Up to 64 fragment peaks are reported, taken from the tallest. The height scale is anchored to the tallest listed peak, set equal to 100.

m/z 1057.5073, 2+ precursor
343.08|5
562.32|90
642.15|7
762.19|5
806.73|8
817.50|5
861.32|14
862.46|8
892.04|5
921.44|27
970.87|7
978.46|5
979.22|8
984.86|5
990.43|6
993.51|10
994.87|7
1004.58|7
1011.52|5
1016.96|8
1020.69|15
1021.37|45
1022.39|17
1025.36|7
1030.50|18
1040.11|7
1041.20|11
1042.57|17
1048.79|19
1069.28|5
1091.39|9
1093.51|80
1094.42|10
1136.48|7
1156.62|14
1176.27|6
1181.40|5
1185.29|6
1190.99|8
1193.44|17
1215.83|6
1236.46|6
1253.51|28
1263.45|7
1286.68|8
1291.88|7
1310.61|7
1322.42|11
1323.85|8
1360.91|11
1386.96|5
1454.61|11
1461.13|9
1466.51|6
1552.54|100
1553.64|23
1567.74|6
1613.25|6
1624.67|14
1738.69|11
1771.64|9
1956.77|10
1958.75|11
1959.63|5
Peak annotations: {"343.08": "b1", "562.32": "y2", "861.32": "y5", "862.46": "y5 isotope", "921.44": "b6", "978.46": "b7", "1021.37": "y6", "1022.39": "y6 isotope", "1048.79": "p-H2O^2+", "1093.51": "b8", "1094.42": "b8 isotope", "1136.48": "y7", "1193.44": "y8", "1236.46": "b9-NH3", "1253.51": "b9", "1322.42": "y9", "1552.54": "b12", "1553.64": "b12 isotope", "1567.74": "y11", "1624.67": "y12", "1738.69": "b13", "1771.64": "y13"}
Shortlist: {"[+229.1629]-LFGNMEGDC[+57.0215]PSDWK[+229.1629]": "99%"}
Modified residues: a TMT 6/10/11-plex tag on the N-terminus, carbamidomethylation on C9 and a TMT 6/10/11-plex tag on K14 | Chemical formula: C87[13C]8H142N20[15N]2O28S2 | Monoisotopic mass: 2113.0014 Da | Precursor error: -0.7 ppm | Matched intensity: 62% | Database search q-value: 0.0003 | Neutral mass: 2113.000 Da | Residues whose order the peaks leave open: N4-M5, P10-D12

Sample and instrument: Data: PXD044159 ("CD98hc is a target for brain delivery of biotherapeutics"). Organism(s): Homo sapiens. Protease: trypsin. Precursors were fragmented using CID; instrument: Orbitrap Fusion. Fragment masses are of low resolution, good to about 0.5 m/z.